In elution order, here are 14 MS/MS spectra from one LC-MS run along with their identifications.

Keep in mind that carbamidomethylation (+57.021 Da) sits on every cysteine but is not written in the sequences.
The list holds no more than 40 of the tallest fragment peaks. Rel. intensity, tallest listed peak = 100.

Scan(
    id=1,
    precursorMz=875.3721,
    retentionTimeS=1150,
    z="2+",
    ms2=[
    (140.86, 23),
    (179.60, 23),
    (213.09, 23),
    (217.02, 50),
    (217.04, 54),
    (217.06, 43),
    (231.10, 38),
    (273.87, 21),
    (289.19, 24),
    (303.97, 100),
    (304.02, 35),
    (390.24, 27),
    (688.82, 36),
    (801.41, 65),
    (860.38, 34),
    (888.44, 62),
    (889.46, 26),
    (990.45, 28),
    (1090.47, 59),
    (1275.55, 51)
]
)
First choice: TEEEDEESPDAQTAAK
Conf.: 0.90
Error: +4.1 ppm
Order taken from the database: T1-E2, E3-E7, P9-Q12, A14-K16
Annotated peaks:
213.09	b2-H2O
231.10	b2
289.19	y3
390.24	y4
801.41	y8
888.44	y9

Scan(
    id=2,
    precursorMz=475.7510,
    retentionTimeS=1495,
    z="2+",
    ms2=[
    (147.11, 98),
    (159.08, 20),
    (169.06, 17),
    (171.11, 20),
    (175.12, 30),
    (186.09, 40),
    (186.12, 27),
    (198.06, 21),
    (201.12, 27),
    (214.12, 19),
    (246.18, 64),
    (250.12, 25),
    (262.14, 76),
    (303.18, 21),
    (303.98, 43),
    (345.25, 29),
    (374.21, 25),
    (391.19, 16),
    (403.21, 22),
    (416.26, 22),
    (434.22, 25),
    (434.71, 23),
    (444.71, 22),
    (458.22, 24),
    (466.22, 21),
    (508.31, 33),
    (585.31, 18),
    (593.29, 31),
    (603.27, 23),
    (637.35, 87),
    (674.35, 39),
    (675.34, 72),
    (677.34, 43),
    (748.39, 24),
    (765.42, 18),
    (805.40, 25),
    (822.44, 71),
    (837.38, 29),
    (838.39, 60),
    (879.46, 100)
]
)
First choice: AGGQEYVVK
Conf.: 0.99
Error: +0.6 ppm
Order taken from the database: none
Annotated peaks:
147.11	y1
186.09	b3
246.18	y2
345.25	y3
374.21	y6-H2O(2+)
403.21	y7-NH3(2+)
508.31	y4
637.35	y5
748.39	y6-NH3
765.42	y6
822.44	y7
879.46	y8

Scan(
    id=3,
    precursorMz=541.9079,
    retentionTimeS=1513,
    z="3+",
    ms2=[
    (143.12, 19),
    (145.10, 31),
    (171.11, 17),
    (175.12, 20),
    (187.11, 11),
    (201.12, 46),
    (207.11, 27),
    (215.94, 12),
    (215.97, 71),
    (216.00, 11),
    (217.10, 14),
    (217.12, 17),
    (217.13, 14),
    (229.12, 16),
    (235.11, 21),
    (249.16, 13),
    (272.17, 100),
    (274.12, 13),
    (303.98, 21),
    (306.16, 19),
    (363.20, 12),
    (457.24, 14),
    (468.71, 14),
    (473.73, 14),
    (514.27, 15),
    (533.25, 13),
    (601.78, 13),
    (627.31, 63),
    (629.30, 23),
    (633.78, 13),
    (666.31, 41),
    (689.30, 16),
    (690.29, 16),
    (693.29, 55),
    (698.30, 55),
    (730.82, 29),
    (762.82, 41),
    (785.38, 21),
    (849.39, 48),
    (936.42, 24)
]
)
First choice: VEEVRDAM(ox)ENEMR
Conf.: 0.85
Next best: another sequence or form 0.15
Error: -0.6 ppm
Order taken from the database: V4-E11
Annotated peaks:
175.12	y1
201.12	a2
229.12	b2
306.16	y2
601.78	y10-CH4SO(2+)
633.78	y10(2+)
666.31	y11-CH4SO(2+)
689.30	y11-H2O(2+)
698.30	y11(2+)
730.82	y12-CH4SO(2+)
762.82	y12(2+)

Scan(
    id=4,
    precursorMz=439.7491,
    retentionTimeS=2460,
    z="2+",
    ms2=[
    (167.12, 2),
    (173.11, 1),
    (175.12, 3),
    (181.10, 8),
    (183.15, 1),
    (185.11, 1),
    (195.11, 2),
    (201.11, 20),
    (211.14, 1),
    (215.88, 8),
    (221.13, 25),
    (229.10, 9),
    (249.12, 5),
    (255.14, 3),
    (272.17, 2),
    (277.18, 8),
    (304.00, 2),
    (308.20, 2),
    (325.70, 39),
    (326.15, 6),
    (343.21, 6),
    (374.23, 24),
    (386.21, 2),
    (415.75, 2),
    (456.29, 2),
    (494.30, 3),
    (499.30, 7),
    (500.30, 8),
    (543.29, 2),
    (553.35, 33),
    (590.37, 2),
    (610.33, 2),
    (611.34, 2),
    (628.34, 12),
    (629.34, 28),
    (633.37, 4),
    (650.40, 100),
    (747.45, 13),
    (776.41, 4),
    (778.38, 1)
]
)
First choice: MPPPLPAR
Conf.: 0.98
Error: -0.8 ppm
Order taken from the database: P6-A7
Annotated peaks:
167.12	internal PP-CO
175.12	y1
183.15	internal PL-CO
195.11	internal PP
201.11	a2
211.14	internal PL
229.10	b2
277.18	y5(2+)
308.20	internal PPL
325.70	y6(2+)
326.15	b3
343.21	y3
374.23	y7(2+)
456.29	y4
553.35	y5
633.37	y6-NH3
650.40	y6
747.45	y7

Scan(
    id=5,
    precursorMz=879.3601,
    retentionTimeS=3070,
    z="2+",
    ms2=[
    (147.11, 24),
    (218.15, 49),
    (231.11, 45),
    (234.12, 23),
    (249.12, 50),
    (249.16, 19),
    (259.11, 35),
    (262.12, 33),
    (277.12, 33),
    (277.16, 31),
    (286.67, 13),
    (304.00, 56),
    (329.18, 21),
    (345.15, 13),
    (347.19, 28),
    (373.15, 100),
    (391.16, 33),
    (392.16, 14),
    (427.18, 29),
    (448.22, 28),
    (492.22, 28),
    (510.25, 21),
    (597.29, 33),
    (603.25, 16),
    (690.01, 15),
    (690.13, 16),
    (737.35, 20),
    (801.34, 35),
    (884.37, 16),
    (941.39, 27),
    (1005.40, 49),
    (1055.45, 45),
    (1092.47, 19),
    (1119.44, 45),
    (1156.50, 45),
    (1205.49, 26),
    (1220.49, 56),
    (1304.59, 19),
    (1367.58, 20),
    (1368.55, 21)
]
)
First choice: EFNFTNGM(ox)GM(ox)SYEAK
Conf.: 0.99
Error: -0.9 ppm
Order taken from the database: E1-F2, G7-M8, G9-M10
Annotated peaks:
147.11	y1
218.15	y2
234.12	internal FN-CO
249.12	a2
259.11	b2-H2O
262.12	internal FN
277.12	b2
329.18	y3-H2O
347.19	y3
373.15	b3-H2O
391.16	b3
510.25	y4
597.29	y5
737.35	y7-CH4SO
801.34	y7
1005.40	y9
1055.45	y10-CH4SO
1119.44	y10
1156.50	y11-CH4SO
1220.49	y11

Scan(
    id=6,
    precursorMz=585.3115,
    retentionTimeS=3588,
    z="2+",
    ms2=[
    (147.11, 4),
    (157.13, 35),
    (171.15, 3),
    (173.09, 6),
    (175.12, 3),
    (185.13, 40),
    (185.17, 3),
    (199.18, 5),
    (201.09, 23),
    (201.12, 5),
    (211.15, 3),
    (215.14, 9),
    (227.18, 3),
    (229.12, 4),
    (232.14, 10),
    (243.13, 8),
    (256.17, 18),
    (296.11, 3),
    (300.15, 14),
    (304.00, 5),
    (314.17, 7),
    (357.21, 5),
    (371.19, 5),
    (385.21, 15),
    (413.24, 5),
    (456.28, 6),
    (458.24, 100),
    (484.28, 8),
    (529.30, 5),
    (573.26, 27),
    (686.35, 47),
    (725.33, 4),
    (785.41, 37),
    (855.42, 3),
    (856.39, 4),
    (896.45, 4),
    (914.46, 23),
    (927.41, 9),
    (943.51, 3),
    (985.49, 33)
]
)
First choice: ALAEVLDPEGR
Conf.: 0.99
Error: -0.3 ppm
Order taken from the database: A1-L2, P8-E9
Annotated peaks:
157.13	a2
173.09	internal AE-CO
175.12	y1
185.13	b2
201.09	internal AE
201.12	internal EV-CO
229.12	internal EV
232.14	y2
256.17	b3
300.15	internal AEV
314.17	internal LAE
357.21	a4
385.21	b4
413.24	internal LAEV
456.28	a5
458.24	y4
484.28	b5
573.26	y5
686.35	y6
785.41	y7
896.45	y8-H2O
914.46	y8
985.49	y9

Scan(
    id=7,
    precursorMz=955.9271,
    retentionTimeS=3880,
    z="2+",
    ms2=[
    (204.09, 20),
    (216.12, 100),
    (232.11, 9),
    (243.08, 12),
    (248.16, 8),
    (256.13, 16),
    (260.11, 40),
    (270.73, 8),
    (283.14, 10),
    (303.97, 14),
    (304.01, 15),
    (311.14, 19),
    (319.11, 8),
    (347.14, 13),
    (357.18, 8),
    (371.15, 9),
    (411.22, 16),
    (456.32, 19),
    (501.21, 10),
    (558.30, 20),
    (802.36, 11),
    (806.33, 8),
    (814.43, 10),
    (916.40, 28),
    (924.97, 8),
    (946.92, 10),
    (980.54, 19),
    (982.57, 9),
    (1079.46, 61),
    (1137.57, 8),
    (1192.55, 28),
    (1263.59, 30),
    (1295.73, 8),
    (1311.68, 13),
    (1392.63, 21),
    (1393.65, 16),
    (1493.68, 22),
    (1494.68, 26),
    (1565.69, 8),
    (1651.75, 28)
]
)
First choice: VCSATEAIYNDEFYTK
Conf.: 0.99
Error: -0.4 ppm
Order taken from the database: V1-C2, D11-E12, T15-K16
Annotated peaks:
232.11	a2
248.16	y2
260.11	b2
283.14	internal FY-CO
311.14	internal FY
319.11	internal CSA
347.14	b3
411.22	y3
501.21	b5-H2O
558.30	y4
802.36	y6
916.40	y7
946.92	p-H2O(2+)
1079.46	y8
1192.55	y9
1263.59	y10
1392.63	y11
1493.68	y12
1494.68	y12 iso1
1651.75	y14

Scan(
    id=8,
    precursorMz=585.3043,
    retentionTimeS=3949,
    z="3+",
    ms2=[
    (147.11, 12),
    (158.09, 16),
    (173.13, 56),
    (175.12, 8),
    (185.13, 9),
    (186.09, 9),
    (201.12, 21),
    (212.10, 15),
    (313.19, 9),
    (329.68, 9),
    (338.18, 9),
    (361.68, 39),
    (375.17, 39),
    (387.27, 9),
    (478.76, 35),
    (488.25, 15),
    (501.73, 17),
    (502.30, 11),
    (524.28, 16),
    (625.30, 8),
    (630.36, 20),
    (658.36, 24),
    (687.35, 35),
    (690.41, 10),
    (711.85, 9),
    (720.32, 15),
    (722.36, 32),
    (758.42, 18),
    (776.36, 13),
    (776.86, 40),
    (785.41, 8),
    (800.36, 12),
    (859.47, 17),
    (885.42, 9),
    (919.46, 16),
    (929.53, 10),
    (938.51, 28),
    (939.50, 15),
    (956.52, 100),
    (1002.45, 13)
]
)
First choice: NATVHPGLELPLM(ox)M(ox)AK
Conf.: 0.90
Error: +0.5 ppm
Order taken from the database: N1-A2, T3-E9, L12-A15
Annotated peaks:
147.11	y1
158.09	a2
186.09	b2
201.12	y2-NH3
329.68	y6-CH4SO(2+)
361.68	y6(2+)
625.30	y5
658.36	y6-CH4SO
722.36	y6
919.46	b9
Probably co-isolated: IAQPNYIPTQQDVLR (3+, m/z 585.98): y1 175.12, b2 185.13, b3 313.19, y3 387.27, y4 502.30, y5 630.36, b6 687.35, y6 758.42, y8 956.52

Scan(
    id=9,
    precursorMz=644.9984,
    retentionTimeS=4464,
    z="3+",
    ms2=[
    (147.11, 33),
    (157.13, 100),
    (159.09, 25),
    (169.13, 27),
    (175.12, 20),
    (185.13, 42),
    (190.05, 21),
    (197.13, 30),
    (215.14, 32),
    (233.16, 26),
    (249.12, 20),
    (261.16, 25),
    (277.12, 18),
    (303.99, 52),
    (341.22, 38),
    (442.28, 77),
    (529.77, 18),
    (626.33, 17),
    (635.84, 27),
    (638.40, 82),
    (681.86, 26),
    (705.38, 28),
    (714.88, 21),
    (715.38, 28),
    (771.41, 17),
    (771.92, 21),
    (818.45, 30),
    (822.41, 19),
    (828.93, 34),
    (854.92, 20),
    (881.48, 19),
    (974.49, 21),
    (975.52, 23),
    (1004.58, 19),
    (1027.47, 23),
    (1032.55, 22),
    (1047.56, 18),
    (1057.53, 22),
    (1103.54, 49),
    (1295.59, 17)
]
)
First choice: EFDIYREVGGEPVPVAR
Conf.: 0.90
Error: -0.4 ppm
Order taken from the database: E1-F2, Y5-V8, G9-E11, P12-V13, P14-A16
Annotated peaks:
175.12	y1
249.12	a2
277.12	b2
442.28	y4
638.40	y6
714.88	y13(2+)
715.38	y13(2+) iso1
771.41	y14(2+)
771.92	y14(2+) iso1
828.93	y15(2+)
881.48	y9
1295.59	b11

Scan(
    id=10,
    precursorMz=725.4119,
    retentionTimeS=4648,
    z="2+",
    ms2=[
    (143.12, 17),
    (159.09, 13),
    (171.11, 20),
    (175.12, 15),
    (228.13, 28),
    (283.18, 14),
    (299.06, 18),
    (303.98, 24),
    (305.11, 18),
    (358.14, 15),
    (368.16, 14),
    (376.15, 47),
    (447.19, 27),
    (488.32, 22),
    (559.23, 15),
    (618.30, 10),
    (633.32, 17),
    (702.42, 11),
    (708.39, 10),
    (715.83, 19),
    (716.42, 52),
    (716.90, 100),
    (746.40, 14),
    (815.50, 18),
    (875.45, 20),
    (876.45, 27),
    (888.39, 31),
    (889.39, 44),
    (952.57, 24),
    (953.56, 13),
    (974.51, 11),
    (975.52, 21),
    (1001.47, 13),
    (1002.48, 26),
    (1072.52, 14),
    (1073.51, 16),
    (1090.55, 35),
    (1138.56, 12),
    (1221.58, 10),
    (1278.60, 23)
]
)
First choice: QQQLHIVDLLSR
Conf.: 0.90
Error: -0.5 ppm
Order taken from the database: Q1-L4, V7-D8, L9-S11
Annotated peaks:
175.12	y1
368.16	b3-NH3
488.32	y4
618.30	b5-NH3
702.42	y6
716.42	p-H2O(2+)
716.90	p-NH3(2+)
815.50	y7
952.57	y8
Probably co-isolated: VAGMDVELTVEER (2+, m/z 724.36): b2 171.11, b3 228.13, y5 633.32, y6 746.40, y7 875.45, y8 974.51

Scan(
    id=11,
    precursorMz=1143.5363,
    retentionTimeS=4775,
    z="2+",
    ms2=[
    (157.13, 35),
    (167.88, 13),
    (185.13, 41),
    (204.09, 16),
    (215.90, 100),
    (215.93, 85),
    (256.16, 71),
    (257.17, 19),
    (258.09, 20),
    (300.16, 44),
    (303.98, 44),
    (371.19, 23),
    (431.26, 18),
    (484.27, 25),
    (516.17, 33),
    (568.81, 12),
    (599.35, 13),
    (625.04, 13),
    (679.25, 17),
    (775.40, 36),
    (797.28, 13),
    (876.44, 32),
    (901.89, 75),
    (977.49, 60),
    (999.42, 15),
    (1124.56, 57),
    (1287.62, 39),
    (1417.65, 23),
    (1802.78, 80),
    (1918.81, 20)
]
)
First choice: ALALDPCEEYFTTGSAEGNIK
Conf.: 0.90
Error: +2.6 ppm
Order taken from the database: A1-L2, L4-D5, P6-E9, G14-E17, G18-K21
Annotated peaks:
157.13	a2
185.13	b2
256.16	b3
258.09	internal PC
300.16	internal ALD
431.26	y4
484.27	b5
516.17	internal PCEE
775.40	y8
876.44	y9
901.89	y16(2+)
977.49	y10
1124.56	y11
1287.62	y12
1802.78	y16

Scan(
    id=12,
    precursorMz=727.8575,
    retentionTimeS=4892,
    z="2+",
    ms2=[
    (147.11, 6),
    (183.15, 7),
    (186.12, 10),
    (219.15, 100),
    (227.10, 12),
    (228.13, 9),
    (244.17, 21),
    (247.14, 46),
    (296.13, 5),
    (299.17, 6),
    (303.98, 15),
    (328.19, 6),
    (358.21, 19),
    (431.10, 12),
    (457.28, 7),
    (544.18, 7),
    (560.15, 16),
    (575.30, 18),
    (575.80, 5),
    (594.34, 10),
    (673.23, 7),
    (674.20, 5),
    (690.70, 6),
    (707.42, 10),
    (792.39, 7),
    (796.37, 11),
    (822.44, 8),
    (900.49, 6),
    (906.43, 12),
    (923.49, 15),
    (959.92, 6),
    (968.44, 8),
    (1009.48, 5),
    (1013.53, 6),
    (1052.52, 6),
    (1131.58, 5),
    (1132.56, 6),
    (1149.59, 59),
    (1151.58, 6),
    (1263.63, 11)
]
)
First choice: LNAFNVFVCDQK
Conf.: 0.90
Error: -1.3 ppm
Order taken from the database: L1-N2, N5-V6, F7-Q11
Annotated peaks:
147.11	y1
228.13	b2
299.17	b3
796.37	y6
1009.48	y8

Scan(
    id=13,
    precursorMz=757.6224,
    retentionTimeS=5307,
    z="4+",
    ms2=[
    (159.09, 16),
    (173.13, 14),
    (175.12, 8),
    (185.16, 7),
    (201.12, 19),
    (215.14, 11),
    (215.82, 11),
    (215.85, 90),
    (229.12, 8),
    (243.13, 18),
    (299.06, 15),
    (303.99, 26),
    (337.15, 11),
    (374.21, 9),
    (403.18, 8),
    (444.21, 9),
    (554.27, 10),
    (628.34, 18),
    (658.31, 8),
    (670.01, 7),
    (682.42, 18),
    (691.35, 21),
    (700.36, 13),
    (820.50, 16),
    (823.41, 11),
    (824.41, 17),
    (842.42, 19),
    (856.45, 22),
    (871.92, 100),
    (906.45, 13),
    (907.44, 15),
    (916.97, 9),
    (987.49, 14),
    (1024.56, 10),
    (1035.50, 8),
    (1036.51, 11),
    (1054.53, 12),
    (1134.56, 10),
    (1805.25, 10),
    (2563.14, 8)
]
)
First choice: LEATQDLAPSSTAPPEVDAFMGVESSHLK
Conf.: 0.90
Error: +2.0 ppm
Order taken from the database: L1-E2, A3-D6, L7-A8, P9-T12, P14-A19, G22-V23, E24-K29
Annotated peaks:
215.14	a2
243.13	b2
444.21	internal PSSTA
658.31	b6
700.36	y6
824.41	b8-H2O
842.42	b8
856.45	y8
871.92	y16(2+)
907.44	y17(2+)
987.49	y9
1134.56	y10

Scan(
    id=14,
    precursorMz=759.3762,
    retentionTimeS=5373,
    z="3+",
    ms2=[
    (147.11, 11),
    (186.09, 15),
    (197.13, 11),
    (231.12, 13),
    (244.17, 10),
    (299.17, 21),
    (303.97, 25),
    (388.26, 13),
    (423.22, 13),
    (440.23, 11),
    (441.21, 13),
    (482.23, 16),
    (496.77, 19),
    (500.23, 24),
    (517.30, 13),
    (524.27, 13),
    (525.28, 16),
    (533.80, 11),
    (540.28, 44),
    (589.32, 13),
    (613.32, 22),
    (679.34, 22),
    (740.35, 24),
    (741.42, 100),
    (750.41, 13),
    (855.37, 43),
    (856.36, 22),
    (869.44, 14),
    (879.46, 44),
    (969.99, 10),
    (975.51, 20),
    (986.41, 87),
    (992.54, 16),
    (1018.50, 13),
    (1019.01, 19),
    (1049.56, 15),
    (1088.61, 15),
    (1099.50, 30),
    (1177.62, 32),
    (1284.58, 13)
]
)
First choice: TTTHVPLELGQIMDSETFEK
Conf.: 0.99
Error: +1.1 ppm
Order taken from the database: T1-H4, P6-L7, S15-E16, F18-E19
Annotated peaks:
147.11	y1
186.09	internal GQ
197.13	internal VP
299.17	internal LGQ
423.22	y3
440.23	b8(2+)
441.21	b4
496.77	b9(2+)
524.27	y4
525.28	b10(2+)
540.28	b5
589.32	b11(2+)
740.35	y6
750.41	b7
855.37	y7
879.46	b8
986.41	y8
992.54	b9
1049.56	b10
1099.50	y9
1177.62	b11
1284.58	y11

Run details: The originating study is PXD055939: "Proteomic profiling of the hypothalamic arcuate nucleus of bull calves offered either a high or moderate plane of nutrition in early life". The sample originates from Bos taurus. Conditions of this sample: material: hypothalamic arcuate nucleus. The sample was digested using trypsin. Instrument = Q Exactive HF; fragmentation = HCD.